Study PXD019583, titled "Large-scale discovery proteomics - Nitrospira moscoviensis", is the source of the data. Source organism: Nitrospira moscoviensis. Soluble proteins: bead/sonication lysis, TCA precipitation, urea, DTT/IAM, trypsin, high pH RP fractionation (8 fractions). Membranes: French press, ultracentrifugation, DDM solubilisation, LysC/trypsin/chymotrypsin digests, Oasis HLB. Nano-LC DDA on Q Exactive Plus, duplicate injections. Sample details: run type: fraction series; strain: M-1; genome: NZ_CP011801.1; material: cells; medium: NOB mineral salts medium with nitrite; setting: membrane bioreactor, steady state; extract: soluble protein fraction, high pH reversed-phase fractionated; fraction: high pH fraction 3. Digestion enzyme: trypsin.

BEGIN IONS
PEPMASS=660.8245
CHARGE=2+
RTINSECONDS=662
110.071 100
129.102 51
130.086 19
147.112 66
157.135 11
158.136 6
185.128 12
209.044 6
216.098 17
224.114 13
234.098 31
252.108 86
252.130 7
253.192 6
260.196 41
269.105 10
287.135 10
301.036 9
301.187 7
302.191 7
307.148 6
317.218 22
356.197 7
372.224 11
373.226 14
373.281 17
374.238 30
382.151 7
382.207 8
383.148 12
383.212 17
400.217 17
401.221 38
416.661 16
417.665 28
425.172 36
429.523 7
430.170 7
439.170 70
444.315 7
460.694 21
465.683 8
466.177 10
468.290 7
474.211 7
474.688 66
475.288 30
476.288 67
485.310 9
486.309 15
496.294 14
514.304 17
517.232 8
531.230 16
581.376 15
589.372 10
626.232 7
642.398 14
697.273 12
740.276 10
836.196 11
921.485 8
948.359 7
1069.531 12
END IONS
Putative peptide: GGHMQNDHALLK (0.99)
PTMs: none
Theoretical neutral mass: 1319.6405 Da
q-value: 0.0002
From protein: Succinate dehydrogenase/fumarate reductase, flavoprotein subunit (sdhA or nadB, A0A0K2G833)
Protein positions: 150-161
Species: Nitrospira moscoviensis
Observed mass: 1319.634 Da
Order not fixed by the main ion series: G1-H3, Q5-D7
Fragment annotation: 147.11: y(1)+ +K, 260.20: y(2)+ +L, 373.28: y(3)+ +L, 444.32: y(4)+ +A, 581.38: y(5)+ +H, 1069.53: y(9)+, 252.11: b(3)+ +GGH, 383.15: b(4)+ +M, 740.28: b(7)+ +QND, 439.17: b(8)++ +H, 474.69: b(9)++ +A, 531.23: b(10)++ +L, 129.10: y(1)-H2O+, 130.09: y(1)-NH3+, 234.10: b(3)-H2O+, 430.17: b(8)-H2O++, 465.68: b(9)-H2O++, 466.18: b(9)-NH3++, 224.11: a(3)+, 157.14: AL-CO internal, 185.13: AL internal, 269.11: HM internal, 110.07: imm H